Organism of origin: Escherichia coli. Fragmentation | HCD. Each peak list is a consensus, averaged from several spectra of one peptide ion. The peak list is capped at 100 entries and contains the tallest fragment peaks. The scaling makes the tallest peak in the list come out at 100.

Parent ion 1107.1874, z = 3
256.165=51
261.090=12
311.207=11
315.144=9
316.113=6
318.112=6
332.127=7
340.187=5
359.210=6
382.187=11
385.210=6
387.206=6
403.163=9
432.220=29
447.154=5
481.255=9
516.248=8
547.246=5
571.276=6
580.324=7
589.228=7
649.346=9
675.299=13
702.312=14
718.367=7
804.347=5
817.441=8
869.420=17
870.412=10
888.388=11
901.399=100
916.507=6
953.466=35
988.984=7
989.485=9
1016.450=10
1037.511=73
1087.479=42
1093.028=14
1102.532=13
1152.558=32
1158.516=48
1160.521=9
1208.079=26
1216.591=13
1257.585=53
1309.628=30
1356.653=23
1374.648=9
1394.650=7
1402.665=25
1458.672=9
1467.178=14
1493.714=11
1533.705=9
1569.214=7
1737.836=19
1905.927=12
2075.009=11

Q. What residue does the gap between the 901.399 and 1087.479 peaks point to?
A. The spacing of 186.080 matches tryptophan (W), whose residue mass is 186.079.

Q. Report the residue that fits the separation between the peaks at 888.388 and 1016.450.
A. The separation is 128.062, consistent with glutamine (Q) at residue mass 128.059.

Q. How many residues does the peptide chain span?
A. 29 residues in total.

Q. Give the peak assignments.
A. 432.220 = y3 +QER; 547.246 = y4 +D; 675.299 = y5 +Q; 804.347 = y6 +E; 901.399 = y7 +P; 1087.479 = y8 +W; 1158.516 = y9 +A; 1257.585 = y10 +V; 1356.653 = y11 +V; 1493.714 = y12 +H; 1737.836 = y14 +PF; 869.420 = y14^2; 1905.927 = y16 +PA; 953.466 = y16^2; 988.984 = y17^2 +A; 1037.511 = y18^2 +P; 1152.558 = y20^2 +TE; 1216.591 = y21^2 +Q; 1309.628 = y22^2 +W; 1402.665 = y24^2 +GE; 1467.178 = y25^2 +E; 256.165 = b3 +LAA; 387.206 = b4 +M; 516.248 = b5 +E; 702.312 = b7 +GE; 888.388 = b8 +W; 1016.450 = b9 +Q; 1093.028 = y19-H2O^2; 1208.079 = y21-NH3^2; 1458.672 = y25-NH3^2; 359.210 = a4; 261.090 = int ME; 315.144 = int WQ; 316.113 = int EGE; 318.112 = int MEG; 332.127 = int AME; 382.187 = int PFH; 403.163 = int AAME; 447.154 = int MEGE; 481.255 = int PFHV; 580.324 = int PFHVV; 649.346 = int PAPFHV; 989.485 = y17^2 M+1

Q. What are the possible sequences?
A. LAAMEGEWQTEPAPAPFHVVAWPEQDQER (99%)

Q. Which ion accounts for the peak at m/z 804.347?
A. That's y6 at m/z 804.347, in other words the last 6 residues (EQDQER), charge 1+.

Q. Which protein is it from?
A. Cytochrome bd-II ubiquinol oxidase subunit 1 (appC, P26459), residues 253 to 281.